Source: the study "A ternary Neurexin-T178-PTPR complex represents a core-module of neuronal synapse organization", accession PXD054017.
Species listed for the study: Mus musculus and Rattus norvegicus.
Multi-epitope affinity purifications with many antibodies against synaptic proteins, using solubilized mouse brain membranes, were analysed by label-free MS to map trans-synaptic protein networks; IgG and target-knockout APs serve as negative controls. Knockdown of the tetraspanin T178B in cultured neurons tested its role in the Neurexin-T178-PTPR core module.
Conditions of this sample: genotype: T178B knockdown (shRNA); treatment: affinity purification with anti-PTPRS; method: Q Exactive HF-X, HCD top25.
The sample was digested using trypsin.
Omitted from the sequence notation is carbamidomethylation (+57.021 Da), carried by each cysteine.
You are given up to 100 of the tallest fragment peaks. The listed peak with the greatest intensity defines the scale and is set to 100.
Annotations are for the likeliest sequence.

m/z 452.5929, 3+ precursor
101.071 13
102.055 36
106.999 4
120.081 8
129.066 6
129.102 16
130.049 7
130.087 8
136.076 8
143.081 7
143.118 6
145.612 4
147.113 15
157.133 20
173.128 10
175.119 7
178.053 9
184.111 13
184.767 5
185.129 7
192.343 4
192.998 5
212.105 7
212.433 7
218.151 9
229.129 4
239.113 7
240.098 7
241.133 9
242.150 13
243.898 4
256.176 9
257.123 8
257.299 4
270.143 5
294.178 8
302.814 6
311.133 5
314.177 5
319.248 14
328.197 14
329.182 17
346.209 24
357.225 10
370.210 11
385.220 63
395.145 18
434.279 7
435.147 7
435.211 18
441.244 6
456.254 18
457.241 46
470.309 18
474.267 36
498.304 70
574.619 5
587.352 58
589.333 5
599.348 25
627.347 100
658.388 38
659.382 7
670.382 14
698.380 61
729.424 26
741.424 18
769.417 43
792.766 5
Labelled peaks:
immonium Q: 101.071
immonium E: 102.055
y1-18: 129.102
y1-17: 130.087
int. AA: 143.081
y1: 147.113
int. AL-28: 157.133
b3-18^2+: 184.111
int. AL: 185.129
y2: 218.151
int. QQ-28: 229.129
int. LQ: 242.150
b2: 256.176
int. QQ: 257.123
y5^2+: 294.178
b5^2+: 314.177
y3-18: 328.197
y3-17: 329.182
y3: 346.209
a3: 357.225
int. LQQ: 370.210
b3: 385.220
int. ALQQ: 441.244
y4-18: 456.254
y4-17: 457.241
a4: 470.309
y4: 474.267
b4: 498.304
y5: 587.352
a5: 599.348
b5: 627.347
y6: 658.388
b6: 698.380
y7: 729.424
a7: 741.424
b7: 769.417
Ranking:
1. RVELEAALQQAK, 99%
Monoisotopic mass: 1354.7569 Da
Intensity explained: 79%
Backbone bonds with an ion: 10 of 11
Order taken from the database: R1-V2